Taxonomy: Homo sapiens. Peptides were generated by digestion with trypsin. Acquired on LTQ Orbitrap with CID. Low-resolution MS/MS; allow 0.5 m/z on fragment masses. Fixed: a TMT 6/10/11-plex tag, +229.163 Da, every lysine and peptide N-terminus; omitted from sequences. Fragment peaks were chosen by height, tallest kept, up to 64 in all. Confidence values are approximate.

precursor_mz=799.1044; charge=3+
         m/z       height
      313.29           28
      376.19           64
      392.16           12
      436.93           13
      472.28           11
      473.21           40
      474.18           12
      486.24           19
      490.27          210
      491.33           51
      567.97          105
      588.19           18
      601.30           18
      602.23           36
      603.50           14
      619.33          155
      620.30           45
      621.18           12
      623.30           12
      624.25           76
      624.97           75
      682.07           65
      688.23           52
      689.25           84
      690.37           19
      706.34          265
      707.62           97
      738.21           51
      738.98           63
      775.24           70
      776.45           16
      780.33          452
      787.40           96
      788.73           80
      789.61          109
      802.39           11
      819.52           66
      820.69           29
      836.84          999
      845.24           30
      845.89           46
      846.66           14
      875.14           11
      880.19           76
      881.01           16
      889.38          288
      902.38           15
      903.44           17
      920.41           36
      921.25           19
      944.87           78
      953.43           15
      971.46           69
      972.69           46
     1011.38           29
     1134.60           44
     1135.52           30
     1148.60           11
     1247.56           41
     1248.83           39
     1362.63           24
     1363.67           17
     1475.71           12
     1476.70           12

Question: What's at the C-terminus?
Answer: Lysine [K].

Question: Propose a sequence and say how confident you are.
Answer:
* TVTDEPVYIDLTLSENK: 0.99

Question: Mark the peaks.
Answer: y1 at 376.19; y2 at 490.27; y3 at 619.33; y4 at 706.34; y5 at 819.52; y6 at 920.41; y8 at 1148.60; b5 at 775.24; b7 at 971.46; b8 at 1134.60; b8²⁺ at 567.97; b9 at 1247.56; b9²⁺ at 624.25; b10 at 1362.63; b10²⁺ at 682.07; b11 at 1475.71; b14²⁺ at 889.38; y2-NH3 at 473.21; y3-NH3 at 602.23; y4-NH3 at 689.25; b12-H2O²⁺ at 780.33; b13-H2O²⁺ at 836.84; y2-NH3 isotope at 474.18; y2 isotope at 491.33; y3 isotope at 620.30; y4-NH3 isotope at 690.37; y5 isotope at 820.69; y6 isotope at 921.25; b8 isotope at 1135.52; b10 isotope at 1363.67; b11 isotope at 1476.70

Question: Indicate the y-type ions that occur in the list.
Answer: y1, y2, y3, y4, y5, y6 and y8.

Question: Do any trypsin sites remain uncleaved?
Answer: The peptide contains none.